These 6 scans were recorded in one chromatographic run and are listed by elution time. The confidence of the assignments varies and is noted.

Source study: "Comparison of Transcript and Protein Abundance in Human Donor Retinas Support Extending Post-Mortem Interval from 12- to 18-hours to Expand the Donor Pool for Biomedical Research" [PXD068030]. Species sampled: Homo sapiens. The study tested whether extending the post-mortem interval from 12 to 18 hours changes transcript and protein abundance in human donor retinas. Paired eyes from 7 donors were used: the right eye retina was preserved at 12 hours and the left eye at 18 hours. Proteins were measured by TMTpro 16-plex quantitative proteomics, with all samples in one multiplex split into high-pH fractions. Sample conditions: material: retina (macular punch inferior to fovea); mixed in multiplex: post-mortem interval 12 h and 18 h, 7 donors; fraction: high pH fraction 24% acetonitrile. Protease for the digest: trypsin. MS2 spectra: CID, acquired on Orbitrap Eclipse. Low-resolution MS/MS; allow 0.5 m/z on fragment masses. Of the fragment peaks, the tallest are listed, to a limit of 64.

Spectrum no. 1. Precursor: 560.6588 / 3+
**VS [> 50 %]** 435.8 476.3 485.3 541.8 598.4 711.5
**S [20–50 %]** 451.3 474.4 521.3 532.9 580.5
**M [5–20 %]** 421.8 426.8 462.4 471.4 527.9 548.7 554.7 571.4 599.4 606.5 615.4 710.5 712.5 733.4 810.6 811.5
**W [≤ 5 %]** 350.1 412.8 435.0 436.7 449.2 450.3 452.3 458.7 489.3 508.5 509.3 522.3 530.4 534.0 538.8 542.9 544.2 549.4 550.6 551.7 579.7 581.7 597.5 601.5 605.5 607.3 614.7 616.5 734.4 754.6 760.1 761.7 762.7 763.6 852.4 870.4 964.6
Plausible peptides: {"(+304.21)-SEPN(+0.98)HVIFK(+304.21)": "near certain"}
Marked peaks: 451.3: y1, 598.4: y2, 711.5: y3, 810.6: y4, 474.4: y5^2+, 580.5: y7^2+, 521.3: b2, 733.4: b4, 870.4: b5, 435.8: b5^2+, 485.3: b6^2+, 541.8: b7^2+, 615.4: b8^2+, 852.4: b5-H2O, 426.8: b5-H2O^2+, 476.3: b6-H2O^2+, 532.9: b7-H2O^2+, 554.7: precursor-H2O^3+, 452.3: y1 iso1, 522.3: b2 iso1, 599.4: y2 iso1, 712.5: y3 iso1, 734.4: b4 iso1, 811.5: y4 iso1

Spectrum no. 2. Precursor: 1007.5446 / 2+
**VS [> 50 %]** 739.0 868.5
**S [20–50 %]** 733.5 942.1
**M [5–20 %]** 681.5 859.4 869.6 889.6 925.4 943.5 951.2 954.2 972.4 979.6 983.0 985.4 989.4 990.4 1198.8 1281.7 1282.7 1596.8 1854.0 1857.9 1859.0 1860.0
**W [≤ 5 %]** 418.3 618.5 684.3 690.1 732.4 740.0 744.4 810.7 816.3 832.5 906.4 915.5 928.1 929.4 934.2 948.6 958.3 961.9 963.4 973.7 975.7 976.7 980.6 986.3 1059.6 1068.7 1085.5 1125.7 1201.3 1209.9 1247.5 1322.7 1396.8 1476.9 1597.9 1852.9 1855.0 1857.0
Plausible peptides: {"(+304.21)-LTVDRPVIYDGSDFL": "near certain"}
Marked peaks: 816.3: y7, 929.4: y8, 1125.7: y10, 1281.7: y11, 1396.8: y12, 1596.8: y14, 418.3: b1, 618.5: b3, 733.5: b4, 889.6: b5, 1198.8: b8, 1476.9: b10, 739.0: b10^2+, 868.5: b13^2+, 942.1: b14^2+, 1068.7: b7-NH3, 1282.7: y11 iso1, 1597.9: y14 iso1

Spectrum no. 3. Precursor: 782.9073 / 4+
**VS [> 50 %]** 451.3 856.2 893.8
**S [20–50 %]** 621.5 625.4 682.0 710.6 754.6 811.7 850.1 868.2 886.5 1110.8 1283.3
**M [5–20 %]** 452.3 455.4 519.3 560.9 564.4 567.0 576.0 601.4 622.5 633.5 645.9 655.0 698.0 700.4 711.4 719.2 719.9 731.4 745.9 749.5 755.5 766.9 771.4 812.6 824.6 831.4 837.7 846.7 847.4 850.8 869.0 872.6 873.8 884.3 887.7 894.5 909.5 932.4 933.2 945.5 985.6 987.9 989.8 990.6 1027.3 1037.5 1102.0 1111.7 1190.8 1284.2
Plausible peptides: {"(+304.21)-WNTDN(+0.98)TLGTEIAIEDQIC(+57.02)QGLK(+304.21)": "toss-up", "(+304.21)-WN(+0.98)TDNTLGTEIAIEDQIC(+57.02)QGLK(+304.21)": "toss-up"}
Marked peaks (top candidate): 451.3: y1, 564.4: y2, 621.5: y3, 749.5: y4, 909.5: y5, 455.4: y5^2+, 633.5: y8^2+, 698.0: y9^2+, 754.6: y10^2+, 846.7: y12^2+, 1037.5: b6, 811.7: b12^2+, 868.2: b13^2+, 932.4: b14^2+, 1110.8: b17^2+, 1283.3: b20^2+, 731.4: y4-H2O, 766.9: b11-H2O^2+, 452.3: y1 iso1, 622.5: y3 iso1

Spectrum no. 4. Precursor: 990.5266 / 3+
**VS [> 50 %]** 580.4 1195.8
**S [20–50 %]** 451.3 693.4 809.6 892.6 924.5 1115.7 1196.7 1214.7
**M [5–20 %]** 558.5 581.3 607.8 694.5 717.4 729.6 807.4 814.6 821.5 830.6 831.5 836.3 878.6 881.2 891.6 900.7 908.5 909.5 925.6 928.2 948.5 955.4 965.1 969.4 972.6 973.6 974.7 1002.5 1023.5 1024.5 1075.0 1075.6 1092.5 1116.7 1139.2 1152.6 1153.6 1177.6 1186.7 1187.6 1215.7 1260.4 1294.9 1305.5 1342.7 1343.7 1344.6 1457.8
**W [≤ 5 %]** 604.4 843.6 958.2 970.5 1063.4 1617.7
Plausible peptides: {"(+304.21)-AVELLGDIVQN(+0.98)C(+57.02)SLEDSQIEK(+304.21)": "very likely", "(+304.21)-AVELLGDIVQ(+0.98)NC(+57.02)SLEDSQIEK(+304.21)": "long shot"}
Marked peaks (top candidate): 451.3: y1, 580.4: y2, 693.4: y3, 821.5: y4, 908.5: y5, 1023.5: y6, 1152.6: y7, 814.6: y11^2+, 878.6: y12^2+, 928.2: y13^2+, 604.4: b3, 717.4: b4, 830.6: b5, 1002.5: b7, 1115.7: b8, 1214.7: b9, 1342.7: b10, 1457.8: b11, 729.6: b11^2+, 809.6: b12^2+, 1075.0: b17^2+, 1139.2: b18^2+, 1195.8: b19^2+, 1260.4: b20^2+, 891.6: y5-NH3, 900.7: b14-H2O^2+, 965.1: b15-H2O^2+, 1186.7: a9 or b19-H2O^2+, 581.3: y2 iso1, 694.5: y3 iso1, 831.5: b5 iso1, 1024.5: y6 iso1, 1116.7: b8 iso1, 1153.6: y7 iso1, 1215.7: b9 iso1

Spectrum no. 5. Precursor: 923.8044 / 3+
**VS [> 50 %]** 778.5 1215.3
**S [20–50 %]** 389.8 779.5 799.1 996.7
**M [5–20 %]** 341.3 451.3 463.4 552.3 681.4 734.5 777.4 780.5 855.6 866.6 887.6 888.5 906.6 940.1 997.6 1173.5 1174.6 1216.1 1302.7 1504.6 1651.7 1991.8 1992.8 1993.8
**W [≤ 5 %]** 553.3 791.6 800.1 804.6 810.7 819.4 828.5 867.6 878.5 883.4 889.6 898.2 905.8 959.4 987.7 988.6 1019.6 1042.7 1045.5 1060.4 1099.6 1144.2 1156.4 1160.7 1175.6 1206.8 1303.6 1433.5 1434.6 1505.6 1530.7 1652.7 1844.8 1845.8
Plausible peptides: {"NLIPFDQMTIEDLNEAFPETK(+304.21)": "near certain"}
Marked peaks: 451.3: y1, 552.3: y2, 681.4: y3, 778.5: y4, 389.8: y4^2+, 463.4: y5^2+, 734.5: y10^2+, 799.1: y11^2+, 855.6: y12^2+, 905.8: y13^2+, 1215.3: y18^2+, 341.3: b3, 828.5: b7, 959.4: b8, 1060.4: b9, 1173.5: b10, 1302.7: b11, 1530.7: b13, 887.6: b15^2+, 1844.8: b16, 1991.8: b17, 878.5: b15-H2O^2+, 996.7: b17^2+ or y6, 553.3: y2 iso1, 779.5: y4 iso1, 1174.6: b10 iso1, 1303.6: b11 iso1, 1845.8: b16 iso1, 1992.8: b17 iso1

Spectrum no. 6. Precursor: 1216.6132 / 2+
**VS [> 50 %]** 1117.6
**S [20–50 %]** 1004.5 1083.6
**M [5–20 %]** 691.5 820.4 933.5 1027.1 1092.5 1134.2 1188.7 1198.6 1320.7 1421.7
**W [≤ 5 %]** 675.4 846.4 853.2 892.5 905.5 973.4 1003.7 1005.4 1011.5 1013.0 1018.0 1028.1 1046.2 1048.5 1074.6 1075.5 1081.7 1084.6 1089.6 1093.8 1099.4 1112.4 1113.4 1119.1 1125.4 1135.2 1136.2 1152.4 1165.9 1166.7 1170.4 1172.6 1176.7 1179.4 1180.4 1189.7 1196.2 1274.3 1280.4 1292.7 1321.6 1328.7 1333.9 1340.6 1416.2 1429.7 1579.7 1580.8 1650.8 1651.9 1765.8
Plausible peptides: {"(+304.21)-GSLLGC(+57.02)SIDITSAADSEAITF": "very likely"}
Marked peaks: 853.2: y8, 1011.5: y10, 1112.4: y11, 1340.6: y13, 675.4: b4, 892.5: b6, 1092.5: b8, 1320.7: b10, 1421.7: b11, 1579.7: b13, 1650.8: b14, 1765.8: b15, 1074.6: b8-H2O, 1292.7: a10, 1113.4: y11 iso1, 1321.6: b10 iso1, 1580.8: b13 iso1, 1651.9: b14 iso1